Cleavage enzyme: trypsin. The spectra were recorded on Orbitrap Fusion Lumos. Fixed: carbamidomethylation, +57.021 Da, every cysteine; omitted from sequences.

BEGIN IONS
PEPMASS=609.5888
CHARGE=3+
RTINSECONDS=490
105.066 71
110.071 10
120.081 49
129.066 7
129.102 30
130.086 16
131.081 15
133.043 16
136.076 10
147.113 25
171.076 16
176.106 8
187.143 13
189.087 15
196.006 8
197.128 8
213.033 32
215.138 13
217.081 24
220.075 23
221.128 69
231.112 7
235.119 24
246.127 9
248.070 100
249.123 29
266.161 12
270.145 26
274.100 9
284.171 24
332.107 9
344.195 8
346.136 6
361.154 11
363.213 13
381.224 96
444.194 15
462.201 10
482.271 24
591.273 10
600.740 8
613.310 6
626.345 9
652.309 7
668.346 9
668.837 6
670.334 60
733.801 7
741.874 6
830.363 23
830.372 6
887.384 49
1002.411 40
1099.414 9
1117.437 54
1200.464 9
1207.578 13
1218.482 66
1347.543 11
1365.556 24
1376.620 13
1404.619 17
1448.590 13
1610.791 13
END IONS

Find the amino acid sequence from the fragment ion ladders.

The precursor has m/z 609.5888 and charge 3+, which gives a neutral mass of 1825.745 Da.

y ions: C-terminus first, starting mass water plus a proton (19.018):
y1 147.113: +128.095 = K
y2 284.171: +137.058 = H
y3 381.224: +97.053 = P
y4 482.271: +101.047 = T
y5 613.310: +131.039 = M
y6 670.334: +57.024 = G
y7 830.363: +160.029 = C(+57.02)
y8 887.384: +57.021 = G
y9 1002.411: +115.027 = D
y10 1117.437: +115.026 = D
y11 1218.482: +101.045 = T
y12 1365.556: +147.074 = F
Last y -> MH+ (whole peptide): 461.20 = an unassigned stretch

In the b series, reading runs from the N-terminus and begins at a proton (1.007):
b2 248.070: +247.063 = a mass that would fit C(+57.02) + S
b3 361.154: +113.084 = L/I
b4 462.201: +101.047 = T

These steps get as far as (247.063 Da)LTFTDDGCGMTPHK, leaving the gaps open. L = Leu or Ile.

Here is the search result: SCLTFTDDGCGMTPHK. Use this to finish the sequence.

Gap 247.063 -> SC[Carbamidomethyl] (247.063)
Total: 1825.743 Da calculated, 1825.745 Da from the precursor.

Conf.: 99%
Identified fragments: 110.071: imm(H); 120.081: imm(F); 129.102: y1-H2O; 130.086: y1-NH3; 133.043: imm(C(cam)); 147.113: y1; 187.143: internal LT-CO; 189.087: internal TD-CO; 197.128: internal LT-H2O; 215.138: internal LT; 217.081: internal TD; 220.075: a2; 221.128: internal TF-CO; 231.112: internal TF-H2O; 235.119: internal PH; 248.070: b2; 249.123: internal TF; 266.161: y2-H2O; 284.171: y2; 332.107: internal TDD; 361.154: b3; 363.213: y3-H2O; 381.224: y3; 444.194: y8++; 462.201: b4; 482.271: y4; 600.740: y11-H2O++; 613.310: y5; 670.334: y6; 733.801: y13++; 830.363: y7; 887.384: y8; 1002.411: y9; 1117.437: y10; 1200.464: y11-H2O; 1218.482: y11; 1347.543: y12-H2O; 1365.556: y12; 1448.590: y13-H2O